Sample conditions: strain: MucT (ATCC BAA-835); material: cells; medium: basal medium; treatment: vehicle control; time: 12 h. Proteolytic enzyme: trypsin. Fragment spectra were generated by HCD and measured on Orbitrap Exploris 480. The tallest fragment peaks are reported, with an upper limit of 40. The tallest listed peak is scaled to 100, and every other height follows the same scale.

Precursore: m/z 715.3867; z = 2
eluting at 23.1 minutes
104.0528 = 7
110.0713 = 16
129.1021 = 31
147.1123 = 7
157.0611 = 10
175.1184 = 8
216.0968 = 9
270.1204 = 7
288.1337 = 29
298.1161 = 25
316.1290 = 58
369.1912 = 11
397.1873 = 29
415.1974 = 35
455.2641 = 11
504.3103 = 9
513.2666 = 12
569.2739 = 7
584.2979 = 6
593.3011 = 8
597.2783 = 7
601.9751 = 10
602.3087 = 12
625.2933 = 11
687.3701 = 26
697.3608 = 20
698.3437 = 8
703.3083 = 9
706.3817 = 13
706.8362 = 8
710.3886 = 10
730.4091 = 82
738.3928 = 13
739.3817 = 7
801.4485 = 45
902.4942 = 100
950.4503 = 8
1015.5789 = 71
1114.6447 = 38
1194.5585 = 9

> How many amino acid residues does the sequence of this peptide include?
Its length is 13 residues.

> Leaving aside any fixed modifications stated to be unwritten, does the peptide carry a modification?
None to report.

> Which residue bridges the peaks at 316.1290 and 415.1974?
Gap: 99.0684 | Match: valine (V) | Residue mass: 99.0684

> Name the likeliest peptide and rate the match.
EWVITAPEGTKAK
Match confidence: confident, 99%

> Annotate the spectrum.
147.1123 y1; 504.3103 y5; 730.4091 y7; 801.4485 y8; 902.4942 y9; 1015.5789 y10; 1114.6447 y11; 316.1290 b2; 415.1974 b3; 129.1021 y1-H2O; 298.1161 b2-H2O; 397.1873 b3-H2O; 288.1337 a2; 706.3817 precursor-H2O(2+); 513.2666 PEGTK internal

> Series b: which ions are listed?
b2 and b3.